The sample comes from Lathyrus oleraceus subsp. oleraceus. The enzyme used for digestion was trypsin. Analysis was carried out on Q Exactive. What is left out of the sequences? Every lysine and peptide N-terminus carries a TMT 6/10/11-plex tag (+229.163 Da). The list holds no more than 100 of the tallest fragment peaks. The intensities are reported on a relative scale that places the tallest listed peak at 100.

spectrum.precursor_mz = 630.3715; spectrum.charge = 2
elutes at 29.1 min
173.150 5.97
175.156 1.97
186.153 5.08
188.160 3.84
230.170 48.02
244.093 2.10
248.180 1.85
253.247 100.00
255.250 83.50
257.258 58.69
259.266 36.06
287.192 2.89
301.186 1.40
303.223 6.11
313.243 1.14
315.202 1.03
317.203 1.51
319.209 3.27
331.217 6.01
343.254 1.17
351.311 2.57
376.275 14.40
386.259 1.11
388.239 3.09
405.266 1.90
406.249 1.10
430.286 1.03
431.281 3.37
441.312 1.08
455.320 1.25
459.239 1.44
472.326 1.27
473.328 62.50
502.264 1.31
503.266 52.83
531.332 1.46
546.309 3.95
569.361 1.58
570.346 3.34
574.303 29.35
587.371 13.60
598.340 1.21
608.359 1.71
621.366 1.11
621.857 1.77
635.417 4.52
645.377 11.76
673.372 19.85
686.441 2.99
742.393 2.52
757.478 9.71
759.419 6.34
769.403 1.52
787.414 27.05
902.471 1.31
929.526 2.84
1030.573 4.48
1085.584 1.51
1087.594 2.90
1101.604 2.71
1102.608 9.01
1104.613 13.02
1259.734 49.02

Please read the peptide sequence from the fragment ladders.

The neutral mass is 1258.728 Da for the 2+ precursor at m/z 630.3715.

Reading from the C-terminal end, the y series starts at water plus a proton (19.018):
y1 376.275: +357.257 = K(+229.16)
y2 473.328: +97.053 = P
y3 587.371: +114.043 = N
y4 686.441: +99.070 = V
y5 757.478: +71.037 = A
y7 929.526: +172.048 = perhaps D + G (order unknown)
The gap from the last y ion to the whole peptide (MH+) is 330.21, which corresponds to T with the terminal +229.16

b ladder (N-terminus first), start = proton (1.007):
b1 331.217: +330.210 = T with the terminal +229.16
b2 388.239: +57.022 = G
b3 503.266: +115.027 = D
b4 574.303: +71.037 = A
b5 673.372: +99.069 = V
b6 787.414: +114.042 = N
From the last b ion to the whole peptide (MH+, less water): 454.31 = perhaps K(+229.16) + P (order unknown)

TGDAVNPK is the matched peptide, and its calculated mass is 1258.729 Da.

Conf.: 0.99
Fragment assignments:
mz,ion
230.170,whole tag
244.093,internal GDA
303.223,a(1)
331.217,b(1)
376.275,y(1)
388.239,b(2)
455.320,y(2)-H2O
473.328,y(2)
503.266,b(3)
546.309,a(4)
569.361,y(3)-H2O
570.346,y(3)-NH3
574.303,b(4)
587.371,y(3)
621.366,parent-H2O(2+)
621.857,parent-NH3(2+)
645.377,a(5)
673.372,b(5)
686.441,y(4)
757.478,y(5)
759.419,a(6)
769.403,b(6)-H2O
787.414,b(6)
929.526,y(7)
1259.734,parent